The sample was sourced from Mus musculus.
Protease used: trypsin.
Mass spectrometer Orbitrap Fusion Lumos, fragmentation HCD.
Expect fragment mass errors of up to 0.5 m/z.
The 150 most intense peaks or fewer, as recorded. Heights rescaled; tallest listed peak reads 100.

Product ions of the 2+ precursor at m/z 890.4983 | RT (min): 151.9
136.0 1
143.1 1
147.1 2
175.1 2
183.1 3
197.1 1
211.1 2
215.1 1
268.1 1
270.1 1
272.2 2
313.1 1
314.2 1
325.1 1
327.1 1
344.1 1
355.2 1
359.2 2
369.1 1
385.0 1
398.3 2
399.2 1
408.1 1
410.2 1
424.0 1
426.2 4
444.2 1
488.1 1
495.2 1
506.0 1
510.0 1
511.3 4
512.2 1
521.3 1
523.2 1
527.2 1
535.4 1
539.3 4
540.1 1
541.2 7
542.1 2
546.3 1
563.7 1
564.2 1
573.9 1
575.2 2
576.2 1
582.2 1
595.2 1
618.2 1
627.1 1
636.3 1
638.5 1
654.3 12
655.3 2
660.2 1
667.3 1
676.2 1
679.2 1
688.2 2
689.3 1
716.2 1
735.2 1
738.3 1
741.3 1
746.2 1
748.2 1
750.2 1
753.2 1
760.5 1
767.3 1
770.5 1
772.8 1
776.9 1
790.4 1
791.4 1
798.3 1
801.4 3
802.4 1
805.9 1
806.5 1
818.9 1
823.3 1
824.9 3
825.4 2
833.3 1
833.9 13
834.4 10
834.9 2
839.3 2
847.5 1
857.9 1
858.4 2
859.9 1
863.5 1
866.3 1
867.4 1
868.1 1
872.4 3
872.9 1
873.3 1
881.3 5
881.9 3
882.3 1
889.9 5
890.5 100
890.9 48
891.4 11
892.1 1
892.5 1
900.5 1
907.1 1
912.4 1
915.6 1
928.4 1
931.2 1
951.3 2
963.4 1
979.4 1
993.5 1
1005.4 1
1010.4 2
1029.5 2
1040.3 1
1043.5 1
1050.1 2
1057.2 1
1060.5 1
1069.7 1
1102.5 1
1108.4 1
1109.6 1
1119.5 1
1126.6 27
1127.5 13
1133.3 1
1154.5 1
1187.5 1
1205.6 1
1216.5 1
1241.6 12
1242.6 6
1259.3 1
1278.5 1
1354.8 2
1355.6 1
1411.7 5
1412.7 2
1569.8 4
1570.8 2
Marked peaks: [(1126.6, "y10"), (1127.5, "y10 isotope"), (833.9, "y16 2+"), (1241.6, "y11"), (654.3, "b7"), (1242.6, "y11 isotope"), (881.3, "p-H2O 2+"), (1411.7, "y13"), (426.2, "b5"), (539.3, "b6"), (1569.8, "y15"), (511.3, "a6"), (824.9, "y16-H2O 2+"), (801.4, "y7"), (183.1, "a2"), (211.1, "b2"), (575.2, "y5"), (1570.8, "y15 isotope"), (175.1, "y1"), (688.2, "y6"), (1412.7, "y13 isotope"), (1029.5, "y9"), (1354.8, "y12"), (359.2, "y3"), (655.3, "b7 isotope"), (1355.6, "y12 isotope"), (521.3, "b6-H2O"), (369.1, "b4"), (979.4, "b10"), (268.1, "b3"), (636.3, "b7-H2O"), (576.2, "y5 isotope"), (900.5, "y8"), (689.3, "y6 isotope"), (270.1, "y2-H2O"), (1205.6, "b12"), (1187.5, "b12-H2O"), (802.4, "y7 isotope"), (408.1, "b5-H2O")]
Top hit: LPGTGIDPEVLLSEAIR
P(correct): 99%
Runners-up: none in contention
Mods: none; Elemental formula: C79H134N20O26; Calculated monoisotopic mass: 1778.9778 Da; Matched intensity: 34%; Backbone bonds with an ion: 14 of 16; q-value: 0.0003; Protein match: Protein O-mannosyl-transferase TMEM260 (Tmem260, Q8BMD6); Protein's organism: Mus musculus; Precursor neutral mass: 1778.982 Da